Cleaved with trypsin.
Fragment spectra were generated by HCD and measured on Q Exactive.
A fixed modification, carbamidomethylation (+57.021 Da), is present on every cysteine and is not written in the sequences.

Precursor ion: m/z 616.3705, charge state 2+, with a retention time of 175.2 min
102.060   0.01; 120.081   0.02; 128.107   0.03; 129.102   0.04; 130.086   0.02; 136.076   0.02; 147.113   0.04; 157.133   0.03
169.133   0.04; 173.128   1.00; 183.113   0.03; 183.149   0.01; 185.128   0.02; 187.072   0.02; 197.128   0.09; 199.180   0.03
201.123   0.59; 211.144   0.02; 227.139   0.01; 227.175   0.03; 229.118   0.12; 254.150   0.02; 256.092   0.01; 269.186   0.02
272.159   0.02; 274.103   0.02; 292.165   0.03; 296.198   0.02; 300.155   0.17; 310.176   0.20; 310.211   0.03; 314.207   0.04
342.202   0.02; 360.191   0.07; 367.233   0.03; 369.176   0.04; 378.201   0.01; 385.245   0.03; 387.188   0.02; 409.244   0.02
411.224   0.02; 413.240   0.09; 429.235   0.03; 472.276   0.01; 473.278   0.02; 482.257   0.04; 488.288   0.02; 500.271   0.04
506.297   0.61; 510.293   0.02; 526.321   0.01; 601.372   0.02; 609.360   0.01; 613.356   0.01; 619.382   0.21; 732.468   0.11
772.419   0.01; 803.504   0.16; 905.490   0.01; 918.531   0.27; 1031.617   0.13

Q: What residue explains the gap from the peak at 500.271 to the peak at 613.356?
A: Gap: 113.085 | Match: leucine or isoleucine (L/I) | Residue mass: 113.084

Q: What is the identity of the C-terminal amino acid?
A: Residue: lysine (K).

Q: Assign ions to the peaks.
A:
147.113	y1
310.176	y2
409.244	y3
506.297	y4
619.382	y5
732.468	y6
803.504	y7
918.531	y8
1031.617	y9
201.123	b2
314.207	b3
429.235	b4
500.271	b5
613.356	b6
129.102	y1-H2O
130.086	y1-NH3
292.165	y2-H2O
488.288	y4-H2O
183.113	b2-H2O
296.198	b3-H2O
411.224	b4-H2O
482.257	b5-H2O
173.128	a2
472.276	a5
157.133	int. AI-CO
169.133	int. PV-CO
183.149	int. LP-CO
185.128	int. AI
187.072	int. DA
197.128	int. PV
199.180	int. LL-CO
211.144	int. LP
227.175	int. LL
229.118	int. LD
300.155	int. LDA
310.211	int. LPV
342.202	int. LLD
360.191	int. PVY
413.240	int. LLDA
473.278	int. LPVY
136.076	imm(Y)

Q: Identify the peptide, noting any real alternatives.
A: SLLDAILPVYK
Assignment confidence: 99%

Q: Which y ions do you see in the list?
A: y1, y2, y3, y4, y5, y6, y7, y8 and y9.

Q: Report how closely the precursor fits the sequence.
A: Calc. m/z 616.3685, error +3.3 ppm.

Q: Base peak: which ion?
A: Ion: a2. m/z: 173.128. Corresponds to the first 2 residues (SL), charge 1+, minus CO.